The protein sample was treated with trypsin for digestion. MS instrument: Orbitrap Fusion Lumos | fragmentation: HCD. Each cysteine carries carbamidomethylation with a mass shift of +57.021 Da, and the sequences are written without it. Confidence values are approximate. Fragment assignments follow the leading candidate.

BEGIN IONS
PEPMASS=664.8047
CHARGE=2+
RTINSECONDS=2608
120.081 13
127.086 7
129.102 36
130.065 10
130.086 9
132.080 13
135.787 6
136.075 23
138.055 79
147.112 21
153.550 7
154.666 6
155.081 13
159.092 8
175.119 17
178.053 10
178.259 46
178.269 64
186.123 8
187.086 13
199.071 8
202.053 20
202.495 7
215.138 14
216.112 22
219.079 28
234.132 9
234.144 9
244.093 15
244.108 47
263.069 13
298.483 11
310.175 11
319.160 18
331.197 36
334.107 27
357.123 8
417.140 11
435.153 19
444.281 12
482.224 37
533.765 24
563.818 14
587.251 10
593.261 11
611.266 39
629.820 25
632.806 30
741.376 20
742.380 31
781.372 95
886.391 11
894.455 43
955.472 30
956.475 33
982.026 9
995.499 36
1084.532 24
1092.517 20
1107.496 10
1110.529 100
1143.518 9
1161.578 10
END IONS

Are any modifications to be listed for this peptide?
Yes - oxidation on M2.

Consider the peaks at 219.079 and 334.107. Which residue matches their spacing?
Measured gap 115.028 versus residue mass 115.027: a match to aspartate (D).

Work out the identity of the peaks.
{"129.102": "y1-18", "130.086": "y1-17", "136.075": "Imm-Y", "147.112": "y1", "155.081": "b2-64", "219.079": "b2", "319.160": "y3", "334.107": "b3", "417.140": "b4-18", "435.153": "b4", "482.224": "y4", "587.251": "b6-18", "593.261": "y5-18", "611.266": "y5", "632.806": "p-64^2+", "781.372": "y7", "894.455": "y8", "995.499": "y9", "1092.517": "y10-18", "1110.529": "y10"}

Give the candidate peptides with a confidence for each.
AM[Oxidation]DTLGIEYGDK, probability 99%

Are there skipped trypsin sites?
None were missed.